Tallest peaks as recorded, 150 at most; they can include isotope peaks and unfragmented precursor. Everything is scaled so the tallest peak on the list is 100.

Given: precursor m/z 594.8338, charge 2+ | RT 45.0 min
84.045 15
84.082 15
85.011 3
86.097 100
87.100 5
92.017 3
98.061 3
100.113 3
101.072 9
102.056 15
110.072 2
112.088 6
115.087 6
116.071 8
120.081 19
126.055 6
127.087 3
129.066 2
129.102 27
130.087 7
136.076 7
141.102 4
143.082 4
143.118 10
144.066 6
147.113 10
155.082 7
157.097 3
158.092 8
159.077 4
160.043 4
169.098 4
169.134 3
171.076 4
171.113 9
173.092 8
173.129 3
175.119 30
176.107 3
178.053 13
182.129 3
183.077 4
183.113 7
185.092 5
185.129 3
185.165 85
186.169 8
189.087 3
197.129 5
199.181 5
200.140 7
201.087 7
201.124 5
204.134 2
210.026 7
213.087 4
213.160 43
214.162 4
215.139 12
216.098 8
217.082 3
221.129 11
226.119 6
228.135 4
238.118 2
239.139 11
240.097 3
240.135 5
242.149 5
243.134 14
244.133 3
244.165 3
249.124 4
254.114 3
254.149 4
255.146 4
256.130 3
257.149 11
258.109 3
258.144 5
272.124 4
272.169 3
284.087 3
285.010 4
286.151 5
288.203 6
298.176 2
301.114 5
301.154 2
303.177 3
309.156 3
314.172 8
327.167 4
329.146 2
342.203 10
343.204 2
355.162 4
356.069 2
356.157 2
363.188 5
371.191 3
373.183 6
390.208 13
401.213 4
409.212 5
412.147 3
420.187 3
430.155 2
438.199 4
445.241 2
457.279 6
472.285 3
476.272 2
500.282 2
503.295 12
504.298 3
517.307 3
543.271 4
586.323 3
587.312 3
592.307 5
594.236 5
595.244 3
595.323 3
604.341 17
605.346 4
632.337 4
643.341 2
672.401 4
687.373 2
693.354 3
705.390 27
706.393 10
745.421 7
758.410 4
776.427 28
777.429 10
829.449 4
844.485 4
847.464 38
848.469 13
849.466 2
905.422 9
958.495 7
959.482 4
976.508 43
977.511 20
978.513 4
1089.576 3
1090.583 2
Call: VLEAATTLSQR (very high, 99%)
Formula: C50H89N15O18 | Theoretical neutral mass: 1187.6510 Da | Explained intensity: 61% | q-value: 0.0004 | Precursor neutral mass: 1187.653 Da | Order not shown by the fragments: V1-L2
Fragment assignments: 84.045 immonium E-H2O, 86.097 immonium L/I, 87.100 immonium L/I iso1, 101.072 immonium Q, 102.056 immonium E, 112.088 immonium R-NH3, 115.087 int AA-CO, 143.082 int AA, 155.082 int AT-H2O, 158.092 y1-NH3, 173.092 int AT, 173.129 int LS-CO, 175.119 y1, 183.077 int EA-H2O, 183.113 int LS-H2O, 185.165 a2, 186.169 a2 iso1, 197.129 int TL-H2O, 201.087 int EA, 201.124 int LS, 213.160 b2, 214.162 b2 iso1, 215.139 int TL, 216.098 int SQ, 243.134 int LE, 254.114 int EAA-H2O, 272.124 int EAA, 286.151 y2-NH3, 303.177 y2, 314.172 int LEA, 342.203 b3, 343.204 b3 iso1, 373.183 y3-NH3, 390.208 y3, 503.295 y4, 504.298 y4 iso1, 586.323 parent-NH3²⁺, 587.312 y5-NH3, 604.341 y5, 605.346 y5 iso1, 687.373 y6-H2O, 705.390 y6, 706.393 y6 iso1, 758.410 y7-H2O, 776.427 y7, 777.429 y7 iso1, 829.449 y8-H2O, 847.464 y8, 848.469 y8 iso1, 849.466 y8 iso2, 958.495 y9-H2O, 959.482 y9-NH3, 976.508 y9, 977.511 y9 iso1, 978.513 y9 iso2

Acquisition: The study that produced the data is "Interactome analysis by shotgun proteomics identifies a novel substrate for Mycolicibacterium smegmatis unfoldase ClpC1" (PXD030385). The sample material stems from Mycolicibacterium smegmatis MC2 155. Sample conditions: strain: MC2155; treatment: anti-FLAG co-immunoprecipitation. Protease: trypsin. Instrument for these spectra: Q Exactive.